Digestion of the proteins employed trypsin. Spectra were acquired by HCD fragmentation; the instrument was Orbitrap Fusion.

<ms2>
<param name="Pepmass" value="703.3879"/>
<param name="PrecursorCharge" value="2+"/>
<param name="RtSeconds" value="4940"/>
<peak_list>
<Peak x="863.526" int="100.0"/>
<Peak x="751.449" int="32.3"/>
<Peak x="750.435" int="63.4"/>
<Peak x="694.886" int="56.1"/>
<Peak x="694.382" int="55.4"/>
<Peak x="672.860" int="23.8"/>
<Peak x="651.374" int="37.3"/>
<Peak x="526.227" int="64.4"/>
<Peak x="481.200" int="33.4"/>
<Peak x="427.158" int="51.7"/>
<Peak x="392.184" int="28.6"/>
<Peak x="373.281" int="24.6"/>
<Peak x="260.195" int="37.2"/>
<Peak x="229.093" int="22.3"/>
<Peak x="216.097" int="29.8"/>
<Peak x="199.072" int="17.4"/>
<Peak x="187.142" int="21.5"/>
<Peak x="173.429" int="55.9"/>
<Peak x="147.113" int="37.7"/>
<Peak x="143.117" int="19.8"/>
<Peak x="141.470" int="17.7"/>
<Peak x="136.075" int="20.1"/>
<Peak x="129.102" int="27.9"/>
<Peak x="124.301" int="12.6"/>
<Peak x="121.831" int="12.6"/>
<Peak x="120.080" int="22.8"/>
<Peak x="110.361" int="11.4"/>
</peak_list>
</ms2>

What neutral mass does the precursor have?
Evaluating 2 × (m/z − 1.00728) gives 1404.761 Da.

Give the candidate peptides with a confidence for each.
QSNNVLVYDLLK
How sure: 99%

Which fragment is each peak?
{"y1-H2O": 129.102, "Imm-Y": 136.075, "y1": 147.113, "b2-NH3": 199.072, "b2": 216.097, "internal-NN": 229.093, "y2": 260.195, "y3": 373.281, "internal-YDL": 392.184, "b4-NH3": 427.158, "b5-NH3": 526.227, "y5": 651.374, "precursor-H2O++": 694.382, "precursor-NH3++": 694.886, "y6": 750.435, "y7": 863.526}

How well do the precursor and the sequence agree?
Calculated m/z 703.3879 implies an error of 0.0 ppm.

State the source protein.
M-phase phosphoprotein 8 (MPHOSPH8, Q99549), residues 709 to 720.